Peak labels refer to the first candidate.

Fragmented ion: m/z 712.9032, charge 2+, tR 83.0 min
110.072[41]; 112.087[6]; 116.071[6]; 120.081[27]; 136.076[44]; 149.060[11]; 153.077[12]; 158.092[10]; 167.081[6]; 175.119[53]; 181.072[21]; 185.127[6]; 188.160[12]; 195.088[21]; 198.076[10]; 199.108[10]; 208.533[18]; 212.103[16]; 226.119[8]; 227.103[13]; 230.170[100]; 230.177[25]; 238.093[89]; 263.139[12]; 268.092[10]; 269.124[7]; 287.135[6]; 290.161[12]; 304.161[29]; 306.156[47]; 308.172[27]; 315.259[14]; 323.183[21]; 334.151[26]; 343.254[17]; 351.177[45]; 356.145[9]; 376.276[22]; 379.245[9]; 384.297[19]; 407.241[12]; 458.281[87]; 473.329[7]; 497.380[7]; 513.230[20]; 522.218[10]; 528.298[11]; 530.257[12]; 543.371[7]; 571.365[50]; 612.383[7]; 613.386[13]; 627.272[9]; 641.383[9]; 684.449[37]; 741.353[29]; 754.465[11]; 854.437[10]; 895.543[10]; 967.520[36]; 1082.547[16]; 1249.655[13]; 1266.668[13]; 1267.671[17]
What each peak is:
- y(1), 175.119
- y(2), 304.161
- y(4), 530.257
- y(6), 741.353
- y(7), 854.437
- y(8), 967.520
- y(9), 1082.547
- b(1), 343.254
- b(2), 458.281
- b(3), 571.365
- b(4), 684.449
- b(6), 895.543
- y(1)-17, 158.092
- y(2)-17, 287.135
- y(4)-17, 513.230
- y(5)-17, 627.272
- a(1), 315.259
- a(3), 543.371
- int(PQ[Deamidated]E), 356.145
- Imm-R-17, 112.087
- tag ion, 230.170
Best candidate: [TMT6plex]-IDIIPNPQ[Deamidated]ER
How sure: very strong, 98%
PTMs: a TMT 6/10/11-plex tag on the N-terminus and deamidation on Q8
Chemical formula: C60[13C]4H106N15[15N]O20
Theoretical neutral mass: 1423.7874 Da
Share of listed intensity explained: 42%
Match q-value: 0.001
Observed mass: 1423.792 Da

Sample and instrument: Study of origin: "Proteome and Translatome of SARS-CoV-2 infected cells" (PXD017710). This one is from Homo sapiens. Sample conditions: run type: fraction series; material: cells; fraction: 2. enzyme=trypsin. The fragmentation method was HCD, and the measurements were made on Q Exactive HF.